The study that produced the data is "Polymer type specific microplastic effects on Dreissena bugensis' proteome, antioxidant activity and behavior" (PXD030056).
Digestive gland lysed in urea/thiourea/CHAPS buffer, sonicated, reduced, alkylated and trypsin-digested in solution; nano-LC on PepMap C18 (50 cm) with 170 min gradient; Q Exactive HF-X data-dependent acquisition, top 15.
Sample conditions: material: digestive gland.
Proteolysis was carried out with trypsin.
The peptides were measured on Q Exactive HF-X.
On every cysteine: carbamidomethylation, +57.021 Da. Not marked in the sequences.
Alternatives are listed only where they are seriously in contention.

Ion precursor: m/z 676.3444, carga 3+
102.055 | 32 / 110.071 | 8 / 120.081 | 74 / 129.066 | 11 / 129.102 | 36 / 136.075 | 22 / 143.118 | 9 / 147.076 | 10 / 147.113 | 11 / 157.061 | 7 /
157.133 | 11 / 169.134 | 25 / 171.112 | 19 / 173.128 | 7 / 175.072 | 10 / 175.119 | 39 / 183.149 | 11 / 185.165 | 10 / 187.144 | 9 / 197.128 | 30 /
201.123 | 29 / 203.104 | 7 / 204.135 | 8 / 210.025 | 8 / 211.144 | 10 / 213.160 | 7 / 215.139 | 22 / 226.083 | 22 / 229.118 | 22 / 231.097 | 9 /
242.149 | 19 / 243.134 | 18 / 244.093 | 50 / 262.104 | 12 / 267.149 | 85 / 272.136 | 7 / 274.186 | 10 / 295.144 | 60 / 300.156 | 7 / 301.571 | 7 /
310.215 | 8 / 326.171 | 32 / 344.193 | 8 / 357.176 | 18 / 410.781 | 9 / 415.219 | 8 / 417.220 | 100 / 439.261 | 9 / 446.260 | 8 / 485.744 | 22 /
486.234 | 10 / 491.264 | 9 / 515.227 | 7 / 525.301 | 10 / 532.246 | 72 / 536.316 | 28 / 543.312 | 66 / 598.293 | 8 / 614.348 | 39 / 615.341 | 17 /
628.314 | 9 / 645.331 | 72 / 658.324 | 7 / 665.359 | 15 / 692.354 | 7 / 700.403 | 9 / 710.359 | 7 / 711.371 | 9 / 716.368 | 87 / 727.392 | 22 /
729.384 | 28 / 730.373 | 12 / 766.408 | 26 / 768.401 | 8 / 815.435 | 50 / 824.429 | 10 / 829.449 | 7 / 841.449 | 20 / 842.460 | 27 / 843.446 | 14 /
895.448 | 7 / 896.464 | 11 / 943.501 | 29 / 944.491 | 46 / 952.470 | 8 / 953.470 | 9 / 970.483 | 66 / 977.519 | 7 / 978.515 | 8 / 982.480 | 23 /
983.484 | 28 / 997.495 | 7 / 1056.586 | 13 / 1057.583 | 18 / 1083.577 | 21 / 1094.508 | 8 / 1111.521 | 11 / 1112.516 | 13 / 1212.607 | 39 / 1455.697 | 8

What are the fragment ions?
175.12 is y1; 417.22 is y4; 532.25 is y5; 645.33 is y6; 716.37 is y7; 815.44 is y8; 944.49 is y9; 727.39 is b6; 841.45 is b7; 970.48 is b8; 485.74 is b8++; 1083.58 is b9; 1212.61 is b10; 272.14 is y2-NH3; 515.23 is y5-NH3; 628.31 is y6-NH3; 952.47 is b8-H2O; 953.47 is b8-NH3; 598.29 is b10-NH3++; 244.09 is int. DGA; 300.16 is int. EVA; 357.18 is int. QDI; 102.06 is Imm-E

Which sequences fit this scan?
KLEQDINELEVALDGANR
Estimated confidence: highly likely
Another precursor seems to contribute: FFLTLDAPPTTK (2+, m/z 675.87): 147.11 is y1; 295.14 is b2; 446.26 is y4; 543.31 is y5; 614.35 is y6; 842.46 is y8; 1056.59 is y10